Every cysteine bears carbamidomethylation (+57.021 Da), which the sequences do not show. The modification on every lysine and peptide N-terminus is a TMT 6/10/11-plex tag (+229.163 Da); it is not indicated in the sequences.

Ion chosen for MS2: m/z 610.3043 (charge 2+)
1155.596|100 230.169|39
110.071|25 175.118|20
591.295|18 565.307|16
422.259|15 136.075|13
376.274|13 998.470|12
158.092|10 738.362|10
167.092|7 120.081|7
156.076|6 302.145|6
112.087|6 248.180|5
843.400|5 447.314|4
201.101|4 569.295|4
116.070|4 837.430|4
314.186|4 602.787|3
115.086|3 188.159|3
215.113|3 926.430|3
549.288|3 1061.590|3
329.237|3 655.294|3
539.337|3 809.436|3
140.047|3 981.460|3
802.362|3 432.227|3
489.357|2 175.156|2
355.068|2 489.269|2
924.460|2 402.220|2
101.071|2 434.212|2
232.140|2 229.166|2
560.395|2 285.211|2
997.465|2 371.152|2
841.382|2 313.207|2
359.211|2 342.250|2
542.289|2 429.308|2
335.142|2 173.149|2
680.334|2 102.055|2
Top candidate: M[Oxidation]YDFVSGR
Probability: 99%
Modifications: oxidation on M1
Calculated monoisotopic mass: 1218.5906 Da
Precursor mass error: +2.8 ppm
Matched intensity: 37%
Bonds covered: 6 of 7
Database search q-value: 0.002
Species: Nematostella vectensis
Observed mass: 1218.594 Da
Order not fixed by the main ion series: V5-S6
Assigned peaks: [(112.087, "immonium R-NH3"), (120.081, "immonium F"), (136.075, "immonium Y"), (158.092, "y1-NH3"), (175.118, "y1"), (215.113, "y2-NH3"), (230.169, "cleaved tag"), (232.140, "y2"), (302.145, "y3-NH3"), (565.307, "y5"), (591.295, "b3-CH4SO"), (655.294, "b3"), (680.334, "y6"), (738.362, "b4-CH4SO"), (802.362, "b4"), (837.430, "b5-CH4SO"), (843.400, "y7"), (924.460, "b6-CH4SO")]

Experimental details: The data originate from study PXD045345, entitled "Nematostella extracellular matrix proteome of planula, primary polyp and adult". The analysed material came from Nematostella vectensis. Experimental condition: material: decellularized mesoglea (extracellular matrix). The digestion used trypsin. What were the spectra measured on? Q Exactive.